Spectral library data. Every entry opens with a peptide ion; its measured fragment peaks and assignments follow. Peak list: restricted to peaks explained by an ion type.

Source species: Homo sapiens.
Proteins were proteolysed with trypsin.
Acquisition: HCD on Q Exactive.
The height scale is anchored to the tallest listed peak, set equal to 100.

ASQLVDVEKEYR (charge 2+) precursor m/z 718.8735
101.071/100% <imm Q>
131.082/4% <a2>
136.076/9% <imm Y>
141.066/11% <b2-H2O>
158.092/4% <y1-NH3>
159.077/5% <b2>
175.119/17% <y1>
198.087/3% <int. SQ-H2O>
214.156/4% <int. QL-CO>
215.103/3% <int. VD>
216.098/15% <int. SQ>
242.151/4% <int. QL>
269.124/31% <b3-H2O>
287.135/49% <b3>
329.183/5% <int. SQL>
338.183/33% <y2>
372.224/5% <a4>
382.208/4% <b4-H2O>
383.190/3% <b4-NH3>
400.218/26% <b4>
412.220/4% <y6^2>
467.225/10% <y3>
469.733/4% <y7^2>
499.285/3% <b5>
519.267/9% <y8^2>
575.809/10% <y9^2>
595.321/19% <y4>
631.324/14% <y10-NH3^2>
683.359/4% <y11^2>
710.358/5% <p-NH3^2>
710.859/5% <p-NH3^2 iso1>
724.367/20% <y5>
823.430/31% <y6>
921.436/4% <y7-NH3>
938.459/80% <y7>
1037.528/76% <y8>
1150.606/29% <y9>
Probability correct: 0.99